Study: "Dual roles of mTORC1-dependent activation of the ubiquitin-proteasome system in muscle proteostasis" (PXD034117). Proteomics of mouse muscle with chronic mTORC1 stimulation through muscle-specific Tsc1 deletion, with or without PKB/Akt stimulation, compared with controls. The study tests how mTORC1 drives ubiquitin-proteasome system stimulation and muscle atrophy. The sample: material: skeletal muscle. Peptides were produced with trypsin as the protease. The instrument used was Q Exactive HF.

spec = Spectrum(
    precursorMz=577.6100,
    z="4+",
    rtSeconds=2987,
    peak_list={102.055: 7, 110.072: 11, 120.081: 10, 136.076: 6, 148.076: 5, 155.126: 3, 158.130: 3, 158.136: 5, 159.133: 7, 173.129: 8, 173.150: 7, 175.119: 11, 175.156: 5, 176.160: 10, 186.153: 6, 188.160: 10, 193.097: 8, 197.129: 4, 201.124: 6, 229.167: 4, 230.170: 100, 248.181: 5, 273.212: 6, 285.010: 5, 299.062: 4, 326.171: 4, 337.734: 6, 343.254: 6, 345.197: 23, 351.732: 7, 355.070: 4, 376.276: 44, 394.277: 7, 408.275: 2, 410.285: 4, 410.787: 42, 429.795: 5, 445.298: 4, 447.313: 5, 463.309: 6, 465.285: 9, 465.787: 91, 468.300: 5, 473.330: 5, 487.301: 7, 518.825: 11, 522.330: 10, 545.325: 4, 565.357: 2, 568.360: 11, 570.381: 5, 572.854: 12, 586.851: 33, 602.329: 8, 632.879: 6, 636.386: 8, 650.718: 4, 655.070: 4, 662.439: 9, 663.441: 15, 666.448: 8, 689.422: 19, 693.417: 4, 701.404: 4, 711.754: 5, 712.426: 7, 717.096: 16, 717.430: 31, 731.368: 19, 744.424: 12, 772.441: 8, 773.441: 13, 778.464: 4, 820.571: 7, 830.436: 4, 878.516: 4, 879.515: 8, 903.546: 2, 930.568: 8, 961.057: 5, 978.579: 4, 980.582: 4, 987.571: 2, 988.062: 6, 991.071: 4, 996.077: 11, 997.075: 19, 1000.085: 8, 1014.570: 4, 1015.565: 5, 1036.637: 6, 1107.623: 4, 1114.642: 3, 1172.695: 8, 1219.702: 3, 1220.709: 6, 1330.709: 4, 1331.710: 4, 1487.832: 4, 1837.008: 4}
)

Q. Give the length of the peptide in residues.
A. 12 residues long.

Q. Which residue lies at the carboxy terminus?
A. K (lysine).

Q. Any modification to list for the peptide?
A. Yes. To be listed: a TMT 6/10/11-plex tag on the N-terminus, a TMT 6/10/11-plex tag on K2, a TMT 6/10/11-plex tag on K11 and a TMT 6/10/11-plex tag on K12.

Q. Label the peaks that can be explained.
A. 102.055 (immonium E), 230.170 (cleaved tag), 345.197 (b(1)), 351.732 (b(2)++), 376.276 (y(1)), 408.275 (b(3)++), 410.787 (y(3)++), 465.787 (b(4)++), 468.300 (y(4)++), 518.825 (y(5)++), 522.330 (b(5)++), 568.360 (y(6)++), 586.851 (b(6)++), 632.879 (y(7)++), 636.386 (b(7)++), 655.070 (y(11)+++), 689.422 (y(8)++), 744.424 (b(9)++), 820.571 (y(3)), 930.568 (b(4)), 1036.637 (y(5)), 1172.695 (b(6)), 1487.832 (b(9))

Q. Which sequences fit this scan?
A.
* [+229.1629]-DK[+229.1629]LDLEVTDSK[+229.1629]K[+229.1629] (good)

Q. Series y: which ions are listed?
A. y1, y3, y4, y5, y6, y7, y8 and y11.

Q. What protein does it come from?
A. General vesicular transport factor p115 (Uso1, Q9Z1Z0), residues 893 to 904.